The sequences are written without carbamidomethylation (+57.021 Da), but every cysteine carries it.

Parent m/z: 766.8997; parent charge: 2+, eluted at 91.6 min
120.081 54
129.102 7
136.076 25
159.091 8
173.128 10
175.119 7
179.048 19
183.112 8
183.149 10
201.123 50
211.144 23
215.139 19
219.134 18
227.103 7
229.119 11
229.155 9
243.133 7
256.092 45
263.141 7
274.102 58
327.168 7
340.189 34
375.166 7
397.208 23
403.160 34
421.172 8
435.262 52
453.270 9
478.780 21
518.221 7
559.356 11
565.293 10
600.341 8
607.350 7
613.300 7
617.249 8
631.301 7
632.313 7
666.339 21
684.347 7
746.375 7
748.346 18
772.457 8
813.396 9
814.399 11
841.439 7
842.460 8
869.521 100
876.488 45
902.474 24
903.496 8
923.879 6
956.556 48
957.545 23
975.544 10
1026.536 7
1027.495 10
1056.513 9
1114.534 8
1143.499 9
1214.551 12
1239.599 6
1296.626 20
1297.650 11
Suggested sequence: DGTFPLPIGESVTVT
Estimated probability: 99%
Error: +5.1 ppm
Explained intensity: 34%
Bonds covered: 8 of 14
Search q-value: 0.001
From protein: Intercellular adhesion molecule 1 (ICAM1, P05362)
Protein positions: 434-448
Termini: one end was not made by the enzyme
Peak annotations:
120.081 54 imm(F)
129.102 7 ?
136.076 25 ?
159.091 8 ?
173.128 10 ?
175.119 7 ?
179.048 19 ?
183.112 8 ?
183.149 10 ?
201.123 50 y2-H2O
211.144 23 ?
215.139 19 ?
219.134 18 y2
227.103 7 ?
229.119 11 ?
229.155 9 ?
243.133 7 ?
256.092 45 b3-H2O
263.141 7 ?
274.102 58 b3
327.168 7 ?
340.189 34 ?
375.166 7 ?
397.208 23 internal PIGE
403.160 34 b4-H2O
421.172 8 b4
435.262 52 ?
453.270 9 ?
478.780 21 ?
518.221 7 b5
559.356 11 ?
565.293 10 ?
600.341 8 ?
607.350 7 ?
613.300 7 b6-H2O
617.249 8 ?
631.301 7 b6
632.313 7 ?
666.339 21 ?
684.347 7 ?
746.375 7 ?
748.346 18 ?
772.457 8 ?
813.396 9 ?
814.399 11 ?
841.439 7 b8
842.460 8 ?
869.521 100 ?
876.488 45 ?
902.474 24 y9
903.496 8 ?
923.879 6 ?
956.556 48 ?
957.545 23 ?
975.544 10 ?
1026.536 7 ?
1027.495 10 b10
1056.513 9 ?
1114.534 8 b11
1143.499 9 ?
1214.551 12 ?
1239.599 6 ?
1296.626 20 b13-H2O
1297.650 11 ?

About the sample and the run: Taxonomy: Homo sapiens. Conditions of this sample: material: tracheal aspirate; clinical group: intubated premature infant with lung injury. Protein cleavage by trypsin. Run on Q Exactive, fragmented with HCD.